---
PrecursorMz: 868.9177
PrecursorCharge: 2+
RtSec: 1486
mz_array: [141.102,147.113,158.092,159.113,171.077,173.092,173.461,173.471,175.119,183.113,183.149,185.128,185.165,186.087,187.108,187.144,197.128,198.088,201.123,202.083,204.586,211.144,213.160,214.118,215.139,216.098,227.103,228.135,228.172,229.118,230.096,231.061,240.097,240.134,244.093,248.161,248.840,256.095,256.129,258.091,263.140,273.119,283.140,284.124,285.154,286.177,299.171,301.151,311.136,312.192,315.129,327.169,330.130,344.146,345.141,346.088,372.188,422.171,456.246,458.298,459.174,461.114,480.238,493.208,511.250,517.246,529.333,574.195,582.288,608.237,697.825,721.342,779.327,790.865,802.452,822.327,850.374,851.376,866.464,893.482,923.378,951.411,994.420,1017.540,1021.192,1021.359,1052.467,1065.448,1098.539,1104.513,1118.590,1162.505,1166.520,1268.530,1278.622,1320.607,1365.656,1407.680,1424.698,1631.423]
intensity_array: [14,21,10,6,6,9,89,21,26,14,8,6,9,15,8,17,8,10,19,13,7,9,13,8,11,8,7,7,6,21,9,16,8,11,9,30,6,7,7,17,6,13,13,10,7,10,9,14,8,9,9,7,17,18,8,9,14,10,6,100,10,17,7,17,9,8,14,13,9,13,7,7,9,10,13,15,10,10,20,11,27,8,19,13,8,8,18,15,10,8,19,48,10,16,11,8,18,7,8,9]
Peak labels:
y1	147.113
y2	248.161
y4	458.298
y5	529.333
y7	802.452
y9	1017.540
y10	1118.590
y11	1278.622
y12	1365.656
b2	187.108
b3	301.151
b4	372.188
b3-H2O	283.140
b3-NH3	284.124
a2	159.113
int SNA	273.119
int PIT	312.192
Sequences that fit:
1. VSNASC(cam)TTNC(cam)LAPITK (secure)
Mods: carbamidomethylation on C6 and carbamidomethylation on C10 | Monoisotopic mass: 1735.8233 Da | Matched intensity: 24% | Bonds covered: 11 of 15 | Measured neutral mass: 1735.821 Da | Peptide ends: one end was not made by the enzyme | Residues the ladder does not order: V1-S2, T8-N9, C10-L11, P13-I14

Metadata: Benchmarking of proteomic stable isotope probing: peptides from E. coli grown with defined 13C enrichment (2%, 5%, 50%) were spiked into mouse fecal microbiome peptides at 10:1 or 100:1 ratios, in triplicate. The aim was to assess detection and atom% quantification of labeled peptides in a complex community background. Recorded for this sample: organism: mouse gut microbiome with Escherichia coli spike-in; material: feces peptides spiked with E. coli peptides; treatment: 13C-labeled E. coli peptide spike-in; dose: 2 atom% 13C. Proteolysis was carried out with trypsin. Acquisition: HCD on Orbitrap Fusion.